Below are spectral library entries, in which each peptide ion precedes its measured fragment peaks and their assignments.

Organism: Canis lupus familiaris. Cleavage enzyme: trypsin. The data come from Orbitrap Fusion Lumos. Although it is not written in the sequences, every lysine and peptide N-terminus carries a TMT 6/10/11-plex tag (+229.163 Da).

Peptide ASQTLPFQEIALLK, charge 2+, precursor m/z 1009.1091
[
  147.963=4%
  147.973=10%
  147.983=5%
  147.992=4%
  173.149=4%
  186.153=4%
  217.133=6% internal PF-28
  230.170=49% cleaved tag
  245.128=4% internal PF
  258.109=5% internal QE
  262.155=4%
  273.212=10% a1
  276.135=3% internal FQ
  301.207=24% b1
  317.144=4% internal SQT
  360.244=7% a2
  373.187=16% internal PFQ
  376.276=49% y1
  388.240=17% b2
  405.177=3% internal FQE
  405.265=6%
  485.203=4%
  488.303=16% a3
  489.360=35% y2
  498.288=4% b3-18
  502.230=33% internal PFQE
  516.298=38% b3
  573.320=14%
  589.351=22% a4
  599.336=13% b4-18
  602.445=28% y3
  615.315=16% internal PFQEI
  617.346=89% b4
  658.411=6%
  673.481=33% y4
  686.351=14% internal PFQEIA
  686.403=3%
  702.436=30% a5
  712.419=15% b5-18
  729.431=3%
  730.431=100% b5
  786.566=17% y5
  799.434=7%
  912.522=3%
  915.609=15% y6
  974.552=16% b7
  1026.639=5% y7-17
  1043.669=12% y7
  1058.629=3%
  1102.613=10% b8
  1132.673=4%
  1190.734=6% y8
  1231.656=21% b9
  1269.784=4% y9-18
  1287.789=71% y9
  1344.740=12% b10
  1400.875=9% y10
  1415.776=15% b11
  1501.923=4% y11
  1528.863=9% b12
  1641.928=4%
  1716.015=3%
  1862.087=7%
  1999.208=4%
]
Reliability: firm

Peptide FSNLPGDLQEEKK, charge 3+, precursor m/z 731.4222
[
  155.126=5%
  169.277=5%
  173.149=10%
  186.153=11%
  202.082=7% internal SN
  230.158=8%
  230.170=100% cleaved tag
  248.181=7%
  270.108=8% internal PGD
  331.139=7%
  349.244=13% a1
  367.272=7% y2^2
  376.499=6%
  377.239=23% b1
  425.723=6%
  428.309=7%
  431.791=14% y3^2
  447.313=11%
  464.270=22% b2
  490.284=5%
  496.315=9% y4^2
  550.320=9% a3
  557.312=5%
  560.303=10% b3-18
  560.347=9% y5^2
  578.314=64% b3
  579.414=9%
  663.404=32% a4
  691.399=53% b4
  742.928=9% y9-17^2
  751.544=45%
  786.253=6%
  812.507=8%
  822.404=6%
  862.579=13% y3
  865.498=6%
  960.500=34% b7
  982.051=19%
  991.619=12% y4
  1010.058=7%
  1017.571=8%
  1071.338=5%
  1073.580=6% b8
  1078.644=13%
  1119.677=10% y5
  1126.600=6%
  1201.639=6% b9
  1232.764=48% y6
  1248.686=6%
  1307.741=10%
  1346.748=11%
  1347.750=27%
  1406.215=6%
  1447.545=6%
  1501.868=91% y9
  1502.851=8%
  1604.092=6%
  1816.026=19% y12
  1834.003=7%
  1882.027=10%
  1884.018=7%
  2020.120=18%
  2035.133=33%
  2174.237=14%
]
Reliability: firm

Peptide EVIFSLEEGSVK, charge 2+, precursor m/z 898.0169
[
  114.201=7%
  116.522=8%
  118.801=7%
  124.821=8%
  134.572=8%
  201.034=12%
  221.777=12%
  230.170=80% cleaved tag
  250.236=11%
  284.881=12%
  331.218=41% a1
  359.213=100% b1
  370.639=10%
  376.276=57% y1
  376.876=11%
  427.619=11%
  430.287=25% a2
  458.282=86% b2
  475.344=12% y2
  543.370=13% a3
  571.366=65% b3
  619.399=47% y4
  718.435=33% b4
  748.442=25% y5
  787.456=17% b5-18
  805.466=41% b5
  877.487=18% y6
  889.015=12% precursor-18^2
  900.541=18% b6-18
  918.553=15% b6
  990.567=19% y7
  1015.198=13%
  1047.592=24% b7
  1077.598=33% y8
  1084.542=12%
  1224.668=34% y9
  1337.754=20% y10
  1436.813=14% y11
  1637.258=14%
  1639.909=15%
  1640.913=31%
]
Reliability: firm